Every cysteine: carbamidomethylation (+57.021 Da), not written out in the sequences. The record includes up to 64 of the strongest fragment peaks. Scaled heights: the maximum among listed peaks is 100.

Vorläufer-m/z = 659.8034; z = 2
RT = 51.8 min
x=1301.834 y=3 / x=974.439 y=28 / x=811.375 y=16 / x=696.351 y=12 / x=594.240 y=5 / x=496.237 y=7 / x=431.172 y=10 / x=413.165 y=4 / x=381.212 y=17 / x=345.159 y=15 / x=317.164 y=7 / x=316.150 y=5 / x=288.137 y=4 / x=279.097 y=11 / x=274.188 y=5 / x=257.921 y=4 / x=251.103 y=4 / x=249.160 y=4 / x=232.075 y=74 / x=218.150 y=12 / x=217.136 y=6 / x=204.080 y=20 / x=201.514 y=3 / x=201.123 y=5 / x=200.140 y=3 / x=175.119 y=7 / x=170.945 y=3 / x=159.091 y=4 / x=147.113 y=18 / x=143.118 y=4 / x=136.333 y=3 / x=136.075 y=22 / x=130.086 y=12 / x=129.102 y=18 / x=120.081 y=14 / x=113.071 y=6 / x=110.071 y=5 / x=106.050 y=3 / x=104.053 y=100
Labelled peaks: 147.113 y1 | 218.150 y2 | 381.212 y3 | 496.237 y4 | 696.351 y6 | 811.375 y7 | 974.439 y8 | 232.075 b2 | 345.159 b3 | 129.102 y1-H2O | 130.086 y1-NH3 | 200.140 y2-H2O | 201.123 y2-NH3 | 204.080 a2 | 317.164 a3 | 251.103 int YD-CO | 279.097 int YD | 316.150 int DSL | 104.053 imm M | 136.075 imm Y
Candidate sequences:
1) [Carbamyl]-GMIYDSLDYAK (prob. 0.99)
PTMs: carbamylation on the N-terminus; Elemental formula: C58H87N13O20S; Monoisotopic mass: 1317.5911 Da; Error: +0.9 ppm; Share of listed intensity explained: 81%; Bond coverage: 8 of 10

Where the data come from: Species sampled: Homo sapiens. Conditions of this sample: material: lung tissue; clinical group: lung squamous cell carcinoma tumor; method: label-free LC-MS/MS, Q Exactive, basic reversed-phase fractionation; fraction: bRPLC fraction 12. How were the ions fragmented? By HCD.